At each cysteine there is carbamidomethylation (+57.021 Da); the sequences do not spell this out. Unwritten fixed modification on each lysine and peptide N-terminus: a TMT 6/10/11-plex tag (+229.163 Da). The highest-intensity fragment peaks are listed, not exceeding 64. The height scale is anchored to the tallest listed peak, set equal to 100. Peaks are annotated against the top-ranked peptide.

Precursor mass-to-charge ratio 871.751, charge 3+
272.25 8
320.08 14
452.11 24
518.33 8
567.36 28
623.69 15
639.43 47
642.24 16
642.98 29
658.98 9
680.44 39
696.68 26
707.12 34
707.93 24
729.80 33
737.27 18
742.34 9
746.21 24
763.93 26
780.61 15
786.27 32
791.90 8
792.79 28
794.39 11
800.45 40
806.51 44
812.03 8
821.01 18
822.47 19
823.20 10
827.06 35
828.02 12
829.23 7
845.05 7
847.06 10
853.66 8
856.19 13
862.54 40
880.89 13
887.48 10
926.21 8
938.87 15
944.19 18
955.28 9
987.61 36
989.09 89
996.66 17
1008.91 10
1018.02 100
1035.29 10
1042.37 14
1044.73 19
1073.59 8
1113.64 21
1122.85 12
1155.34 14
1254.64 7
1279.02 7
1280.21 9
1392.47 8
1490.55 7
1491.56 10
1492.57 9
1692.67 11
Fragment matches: 272.25 (y2), 955.28 (y8), 1042.37 (y9), 1254.64 (y11), 1692.67 (y15), 847.06 (y15(2+)), 938.87 (y17(2+)), 737.27 (b4), 567.36 (b8(2+)), 623.69 (b9(2+)), 680.44 (b10(2+)), 729.80 (b11(2+)), 786.27 (b12(2+)), 887.48 (b14(2+)), 1008.91 (b16(2+)), 1044.73 (b17(2+)), 742.34 (y7-H3PO4), 823.20 (y7-NH3), 639.43 (b4-H3PO4), 320.08 (b4-H3PO4(2+)), 518.33 (b8-H3PO4(2+)), 821.01 (b13-H2O(2+)), 1122.85 (b19-H3PO4(2+))
Sequence: GRLT(+79.97)PSPDIIVLSDNEASS(+79.97)PR, about even; GRLTPS(+79.97)PDIIVLSDNEASS(+79.97)PR, less likely; GRLT(+79.97)PSPDIIVLSDNEAS(+79.97)SPR, less likely
Positional isomers that this scan does not fully resolve.
Source protein: Transcriptional repressor p66-beta (GATAD2B, Q8WXI9) | Location: 117-137

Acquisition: Derived from Homo sapiens. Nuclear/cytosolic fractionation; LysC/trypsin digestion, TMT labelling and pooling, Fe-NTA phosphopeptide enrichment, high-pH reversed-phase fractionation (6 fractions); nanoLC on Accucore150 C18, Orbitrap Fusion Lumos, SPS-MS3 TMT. Experimental condition: strain: HEK293T; material: cells; extract: phosphopeptide enrichment (Fe-NTA); fraction: 3. Peptides were produced with trypsin as the protease. How were the spectra acquired? On Orbitrap Fusion Lumos, using CID. Expect fragment mass errors of up to 0.5 m/z.